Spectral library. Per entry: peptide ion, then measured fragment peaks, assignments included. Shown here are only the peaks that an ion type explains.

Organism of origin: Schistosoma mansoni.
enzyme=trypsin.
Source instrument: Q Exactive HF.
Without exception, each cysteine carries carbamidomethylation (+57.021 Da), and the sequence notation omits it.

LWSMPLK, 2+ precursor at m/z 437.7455
84.081	8	imm K-NH3
86.097	100	imm L/I
129.102	7	y1-H2O
130.086	6	y1-NH3
147.112	16	y1
159.091	12	imm W
183.149	8	int PL-CO
211.143	9	int PL
260.196	5	y2
272.175	13	a2
300.170	2	b2
357.249	55	y3
488.289	5	y4
575.321	31	y5
761.402	10	y6
Estimated confidence: 99%